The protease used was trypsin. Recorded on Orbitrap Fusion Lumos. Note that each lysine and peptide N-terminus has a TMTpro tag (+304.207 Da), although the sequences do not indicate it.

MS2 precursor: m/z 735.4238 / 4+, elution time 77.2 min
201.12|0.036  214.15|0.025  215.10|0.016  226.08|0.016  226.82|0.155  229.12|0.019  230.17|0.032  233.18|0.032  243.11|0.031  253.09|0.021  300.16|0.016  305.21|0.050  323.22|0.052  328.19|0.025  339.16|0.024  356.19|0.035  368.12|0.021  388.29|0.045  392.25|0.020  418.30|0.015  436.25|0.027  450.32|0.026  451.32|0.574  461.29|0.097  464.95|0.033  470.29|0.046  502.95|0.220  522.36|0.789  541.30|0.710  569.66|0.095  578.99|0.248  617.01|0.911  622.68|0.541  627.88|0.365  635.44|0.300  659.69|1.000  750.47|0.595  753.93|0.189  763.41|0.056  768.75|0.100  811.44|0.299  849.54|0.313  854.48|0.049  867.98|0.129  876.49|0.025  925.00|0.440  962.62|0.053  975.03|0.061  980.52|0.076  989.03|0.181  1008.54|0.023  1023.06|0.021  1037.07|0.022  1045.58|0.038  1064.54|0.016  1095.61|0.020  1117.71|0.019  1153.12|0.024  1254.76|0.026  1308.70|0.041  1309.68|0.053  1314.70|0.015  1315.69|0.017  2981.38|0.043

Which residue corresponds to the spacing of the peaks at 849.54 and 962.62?
The match is leucine or isoleucine (L/I): gap 113.08, residue mass 113.08.

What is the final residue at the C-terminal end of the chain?
The residue is lysine (K).

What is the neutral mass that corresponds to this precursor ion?
Neutral mass = 4 × (m/z − 1.00728) = 2937.666 Da.

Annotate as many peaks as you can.
  201.12 int(DL-CO)
  215.10 int(VD)
  229.12 int(DL)
  243.11 int(NQ)
  253.09 int(HD)
  300.16 int(DLA)
  305.21 cleaved tag
  328.19 int(LVD)
  356.19 int(LNQ)
  368.12 int(HDD)
  392.25 b1
  451.32 y1
  461.29 b5^2
  502.95 b10^3
  522.36 y2
  541.30 b11^3
  578.99 b12^3
  617.01 b13^3
  627.88 b8^2
  635.44 y3
  659.69 b14^3
  750.47 y4
  753.93 b10^2
  768.75 b17^3
  811.44 b11^2
  849.54 y5
  867.98 b12^2
  925.00 b13^2
  962.62 y6
  980.52 b14-NH3^2
  989.03 b14^2
  1037.07 b15-NH3^2
  1045.58 b15^2
  1117.71 b7
  1254.76 b8

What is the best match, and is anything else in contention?
SFIIRPVHHDDLNQLVDLAK - high

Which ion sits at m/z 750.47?
m/z 750.47 is due to y4, that is, the last 4 residues (DLAK), charge 1+.